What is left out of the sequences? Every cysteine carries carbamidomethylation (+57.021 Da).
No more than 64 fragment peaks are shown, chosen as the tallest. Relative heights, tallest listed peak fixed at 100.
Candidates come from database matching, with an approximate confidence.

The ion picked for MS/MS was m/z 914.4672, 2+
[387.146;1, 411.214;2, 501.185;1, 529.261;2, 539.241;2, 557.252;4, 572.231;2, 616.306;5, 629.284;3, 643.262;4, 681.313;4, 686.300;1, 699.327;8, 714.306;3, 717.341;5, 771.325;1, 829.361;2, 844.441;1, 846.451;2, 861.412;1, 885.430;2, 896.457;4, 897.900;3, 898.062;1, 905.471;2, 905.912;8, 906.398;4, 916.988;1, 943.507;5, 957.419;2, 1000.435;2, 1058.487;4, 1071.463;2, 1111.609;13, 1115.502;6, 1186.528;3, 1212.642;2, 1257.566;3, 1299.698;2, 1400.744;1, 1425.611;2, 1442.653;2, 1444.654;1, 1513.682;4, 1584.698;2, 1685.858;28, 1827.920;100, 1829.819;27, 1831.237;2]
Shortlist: {"AAPTSTSTPAPTASGAAAGLK": "90%"}
Calculated monoisotopic mass: 1826.9374 Da; Mass error: -9.6 ppm; Share of listed intensity explained: 25%; Backbone bonds with an ion: 6 of 20; Protein: Coronin (PDIGIT_LOCUS10361, A0A9W4XX81); Location: 529-549; Observed mass: 1826.920 Da; Order not fixed by the main ion series: P3-S5, P9-A10, P11-K21
Assignments: 529.261 = b6; 699.327 = b8-H2O; 717.341 = b8; 885.430 = b10; 905.471 = parent-H2O 2+; 943.507 = y11; 1111.609 = y13; 1212.642 = y14; 1299.698 = y15; 1400.744 = y16; 1685.858 = y19

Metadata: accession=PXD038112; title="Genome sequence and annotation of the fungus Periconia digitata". The sample was prepared from Periconia digitata. The digest was prepared with trypsin. MS/MS acquired on timsTOF Pro.